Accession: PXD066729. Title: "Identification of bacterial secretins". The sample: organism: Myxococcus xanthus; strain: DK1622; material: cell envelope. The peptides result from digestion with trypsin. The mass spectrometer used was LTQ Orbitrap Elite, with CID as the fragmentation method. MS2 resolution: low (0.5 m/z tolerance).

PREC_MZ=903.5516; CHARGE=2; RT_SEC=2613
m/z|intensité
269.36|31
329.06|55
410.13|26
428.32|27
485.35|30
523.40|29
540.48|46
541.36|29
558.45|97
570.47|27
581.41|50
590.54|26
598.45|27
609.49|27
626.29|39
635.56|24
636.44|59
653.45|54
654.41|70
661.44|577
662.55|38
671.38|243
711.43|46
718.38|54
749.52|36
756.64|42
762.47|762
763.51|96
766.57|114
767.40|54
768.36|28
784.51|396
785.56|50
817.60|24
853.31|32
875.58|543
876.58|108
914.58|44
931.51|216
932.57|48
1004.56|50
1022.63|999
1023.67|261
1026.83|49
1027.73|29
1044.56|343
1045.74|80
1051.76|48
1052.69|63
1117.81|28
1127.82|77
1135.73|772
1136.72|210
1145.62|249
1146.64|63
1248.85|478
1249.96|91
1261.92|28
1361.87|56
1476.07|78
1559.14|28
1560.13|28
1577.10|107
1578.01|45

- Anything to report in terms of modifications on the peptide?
  None to report.

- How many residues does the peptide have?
  It contains 15 residues.

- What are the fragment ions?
  1022.63 -> y8; 1135.73 -> y9; 762.47 -> y6; 661.44 -> y5; 875.58 -> y7; 1248.85 -> y10; 784.51 -> b7; 1044.56 -> b9; 1023.67 -> y8 13C; 1145.62 -> b10; 671.38 -> b6; 931.51 -> b8; 1136.72 -> y9 13C; 766.57 -> b7-H2O; 876.58 -> y7 13C; 1577.10 -> y13; 558.45 -> b5; 763.51 -> y6 13C; 1249.96 -> y10 13C; 1045.74 -> b9 13C; 1476.07 -> y12; 1127.82 -> b10-H2O; 654.41 -> b6-NH3; 1146.64 -> b10 13C; 1361.87 -> y11; 653.45 -> b6-H2O; 785.56 -> b7 13C; 1004.56 -> y8-H2O; 1026.83 -> b9-H2O; 932.57 -> b8 13C; 540.48 -> b5-H2O; 1578.01 -> y13 13C; 914.58 -> b8-NH3; 662.55 -> y5 13C; 428.32 -> b4-NH3

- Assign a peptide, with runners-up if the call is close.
  TKTNLLLFLTPYIIR (confident)

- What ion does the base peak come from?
  The ion observed at m/z 1022.63 is y8. It represents the last 8 residues (FLTPYIIR), charge 1+.